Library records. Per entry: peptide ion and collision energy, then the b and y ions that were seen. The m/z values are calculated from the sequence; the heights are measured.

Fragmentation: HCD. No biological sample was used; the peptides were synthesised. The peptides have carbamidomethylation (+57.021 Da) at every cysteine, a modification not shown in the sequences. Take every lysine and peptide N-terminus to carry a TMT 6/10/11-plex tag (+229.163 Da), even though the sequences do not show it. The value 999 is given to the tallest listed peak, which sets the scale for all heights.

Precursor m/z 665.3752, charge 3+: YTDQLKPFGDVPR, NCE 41
<pre>
175.12 <519> "y1+"
272.17 <350> "y2+"
371.24 <999> "y3+"
393.23 <230> "b1+"
486.27 <30> "y4+"
494.28 <90> "b2+"
543.29 <60> "y5+"
572.84 <50> "y8++"
604.36 <370> "b6++"
609.31 <659> "b3+"
629.38 <30> "y9++"
690.36 <50> "y6+"
693.41 <90> "y10++"
726.42 <20> "b8++"
737.37 <340> "b4+"
750.92 <20> "y11++"
754.93 <20> "b9++"
787.41 <470> "y7+"
801.45 <40> "y12++"
812.44 <410> "b10++"
850.45 <190> "b5+"
861.98 <20> "b11++"
910.50 <40> "b12++"
1144.67 <40> "y8+"
1257.75 <20> "y9+"
</pre>

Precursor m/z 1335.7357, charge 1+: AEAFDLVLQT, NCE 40
<pre>
301.21 <210> "b1+"
430.25 <440> "b2+"
501.29 <240> "b3+"
648.36 <110> "b4+"
763.38 <999> "b5+"
876.47 <120> "b6+"
975.53 <20> "b7+"
</pre>

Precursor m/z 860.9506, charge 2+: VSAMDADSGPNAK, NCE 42
<pre>
329.24 <929> "b1+"
376.28 <839> "y1+"
416.27 <849> "b2+"
447.31 <490> "y2+"
487.31 <729> "b3+"
561.36 <80> "y3+"
618.35 <240> "b4+"
658.41 <500> "y4+"
715.43 <390> "y5+"
733.38 <999> "b5+"
802.46 <549> "y6+"
804.41 <140> "b6+"
917.49 <90> "y7+"
919.44 <629> "b7+"
988.53 <190> "y8+"
1006.47 <130> "b8+"
1063.49 <110> "b9+"
1103.55 <60> "y9+"
1234.59 <30> "y10+"
1274.59 <50> "b11+"
1392.66 <50> "y12+"
</pre>

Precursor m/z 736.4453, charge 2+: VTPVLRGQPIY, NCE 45
<pre>
182.08 <100> "y1+"
295.17 <200> "y2+"
329.24 <999> "b1+"
392.22 <210> "y3+"
430.29 <769> "b2+"
448.30 <80> "b6++"
476.81 <30> "b7++"
527.34 <100> "b3+"
540.84 <40> "b8++"
589.37 <60> "b9++"
626.41 <639> "b4+"
733.40 <50> "y6+"
739.49 <160> "b5+"
846.48 <20> "y7+"
945.55 <10> "y8+"
952.61 <50> "b7+"
1042.60 <130> "y9+"
1143.65 <40> "y10+"
</pre>

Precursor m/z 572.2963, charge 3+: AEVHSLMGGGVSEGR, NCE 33
<pre>
175.12 <40> "y1+"
232.14 <120> "y2+"
301.21 <10> "b1+"
333.69 <629> "b4++"
361.18 <10> "y3+"
377.21 <999> "b5++"
425.20 <10> "y9++"
430.25 <230> "b2+"
433.75 <220> "b6++"
448.22 <80> "y4+"
499.27 <80> "b7++"
527.78 <40> "b8++"
529.32 <460> "b3+"
547.28 <30> "y5+"
556.29 <40> "b9++"
584.80 <60> "b10++"
593.79 <20> "y12++"
604.30 <60> "y6+"
634.34 <30> "b11++"
643.32 <10> "y13++"
661.33 <140> "y7+"
666.38 <70> "b4+"
718.35 <699> "y8+"
753.41 <40> "b5+"
849.39 <539> "y9+"
866.49 <10> "b6+"
962.47 <140> "y10+"
1049.50 <150> "y11+"
</pre>

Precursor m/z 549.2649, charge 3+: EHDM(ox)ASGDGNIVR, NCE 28
<pre>
175.12 <80> "y1+"
248.64 <50> "b2++"
274.19 <50> "y2+"
306.15 <400> "b3++"
359.21 <30> "b1+"
379.67 <999> "b4++"
387.27 <30> "y3+"
409.21 <40> "y8++"
415.19 <619> "b5++"
458.71 <310> "b6++"
487.22 <70> "b7++"
496.27 <150> "b2+"
501.31 <30> "y4+"
518.25 <60> "y10++"
544.73 <240> "b8++"
558.34 <230> "y5+"
573.24 <30> "b9++"
575.76 <40> "y11++"
611.30 <140> "b3+"
630.26 <100> "b10++"
644.29 <10> "y12++"
673.36 <110> "y6+"
686.80 <60> "b11++"
730.38 <400> "y7+"
736.34 <10> "b12++"
758.33 <20> "b4+"
817.42 <390> "y8+"
829.37 <20> "b5+"
888.45 <190> "y9+"
1035.49 <20> "y10+"
</pre>

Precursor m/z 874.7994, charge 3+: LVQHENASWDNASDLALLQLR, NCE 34
<pre>
175.12 <235> "y1+"
288.20 <200> "y2+"
343.25 <306> "b1+"
354.22 <353> "b4++"
416.26 <165> "y3+"
418.75 <776> "b5++"
442.32 <294> "b2+"
475.77 <999> "b6++"
511.29 <870> "b7++"
529.35 <317> "y4+"
554.80 <517> "b8++"
570.38 <705> "b3+"
642.43 <341> "y5+"
705.35 <470> "b10++"
707.44 <317> "b4+"
713.47 <552> "y6+"
762.38 <259> "b11++"
797.89 <188> "b12++"
826.55 <646> "y7+"
836.48 <223> "b5+"
898.92 <212> "b14++"
941.58 <294> "y8+"
950.53 <165> "b6+"
1028.61 <694> "y9+"
1099.65 <247> "y10+"
1213.69 <447> "y11+"
1328.72 <494> "y12+"
1514.80 <153> "y13+"
</pre>